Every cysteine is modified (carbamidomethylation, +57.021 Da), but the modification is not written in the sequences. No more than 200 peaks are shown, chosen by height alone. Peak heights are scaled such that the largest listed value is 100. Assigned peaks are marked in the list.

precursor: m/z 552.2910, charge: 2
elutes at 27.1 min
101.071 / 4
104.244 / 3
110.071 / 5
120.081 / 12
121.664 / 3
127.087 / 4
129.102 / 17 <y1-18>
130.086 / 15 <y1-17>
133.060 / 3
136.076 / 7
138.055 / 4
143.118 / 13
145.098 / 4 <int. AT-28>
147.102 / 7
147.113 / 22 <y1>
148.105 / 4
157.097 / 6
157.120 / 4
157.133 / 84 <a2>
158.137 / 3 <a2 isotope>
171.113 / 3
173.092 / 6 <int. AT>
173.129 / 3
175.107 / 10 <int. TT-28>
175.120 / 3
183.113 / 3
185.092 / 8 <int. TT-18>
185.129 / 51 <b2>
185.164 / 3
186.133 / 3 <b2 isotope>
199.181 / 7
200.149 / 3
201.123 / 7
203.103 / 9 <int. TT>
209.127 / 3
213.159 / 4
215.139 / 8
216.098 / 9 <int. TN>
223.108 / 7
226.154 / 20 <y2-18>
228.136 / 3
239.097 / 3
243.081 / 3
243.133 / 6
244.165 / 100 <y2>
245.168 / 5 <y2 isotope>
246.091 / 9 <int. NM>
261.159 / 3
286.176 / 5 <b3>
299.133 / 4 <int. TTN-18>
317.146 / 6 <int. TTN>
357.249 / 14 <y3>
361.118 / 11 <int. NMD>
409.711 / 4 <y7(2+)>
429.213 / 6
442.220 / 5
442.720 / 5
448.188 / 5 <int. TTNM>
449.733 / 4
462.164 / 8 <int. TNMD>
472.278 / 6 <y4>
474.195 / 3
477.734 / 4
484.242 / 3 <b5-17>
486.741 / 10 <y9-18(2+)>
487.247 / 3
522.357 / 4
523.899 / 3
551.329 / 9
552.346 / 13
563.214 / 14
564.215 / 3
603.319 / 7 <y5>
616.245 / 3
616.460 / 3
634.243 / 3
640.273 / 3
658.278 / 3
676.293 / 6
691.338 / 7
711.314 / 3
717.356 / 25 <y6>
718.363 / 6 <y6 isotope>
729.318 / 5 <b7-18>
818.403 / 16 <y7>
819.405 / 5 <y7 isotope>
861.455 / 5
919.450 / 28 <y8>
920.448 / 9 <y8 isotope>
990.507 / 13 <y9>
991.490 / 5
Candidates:
- LATTNMDIPK | 99%
Mods: none
Calculated mass: 1102.5692 Da
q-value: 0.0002
Neutral mass: 1102.567 Da
Order not shown by the fragments: none

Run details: Digest: trypsin. Fragmentation by HCD; spectra measured on Q Exactive HF.